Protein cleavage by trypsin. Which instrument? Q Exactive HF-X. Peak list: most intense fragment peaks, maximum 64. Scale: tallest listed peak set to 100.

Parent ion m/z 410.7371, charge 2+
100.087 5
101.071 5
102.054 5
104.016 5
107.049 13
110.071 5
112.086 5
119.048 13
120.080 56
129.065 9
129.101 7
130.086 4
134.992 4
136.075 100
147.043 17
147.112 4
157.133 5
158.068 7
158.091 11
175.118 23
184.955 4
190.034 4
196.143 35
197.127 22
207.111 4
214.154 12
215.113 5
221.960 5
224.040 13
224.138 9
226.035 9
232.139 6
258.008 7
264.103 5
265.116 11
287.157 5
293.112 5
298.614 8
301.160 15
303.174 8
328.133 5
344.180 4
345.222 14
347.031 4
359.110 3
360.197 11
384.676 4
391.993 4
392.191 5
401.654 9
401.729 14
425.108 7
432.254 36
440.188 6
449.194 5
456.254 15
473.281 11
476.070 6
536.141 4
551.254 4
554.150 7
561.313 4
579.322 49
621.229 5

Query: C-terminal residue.
R = arginine.

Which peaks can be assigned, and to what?
  101.071 a1
  112.086 R-NH3 immonium
  120.080 F immonium
  158.091 y1-NH3
  175.118 y1
  214.154 a2
  224.138 b2-H2O
  345.222 y3
  401.729 precursor-H2O++
  432.254 y4
  561.313 y5-H2O
  579.322 y5

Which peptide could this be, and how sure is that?
QIFSGIR (strong, 95%)

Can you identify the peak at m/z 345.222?
The peak at m/z 345.222 is the ion y3, which here means the last 3 residues (GIR), charge 1+.

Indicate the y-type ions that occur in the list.
y1, y3, y4 and y5.

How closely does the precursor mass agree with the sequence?
Error -0.8 ppm vs. calculated m/z 410.7374.

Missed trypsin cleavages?
None present.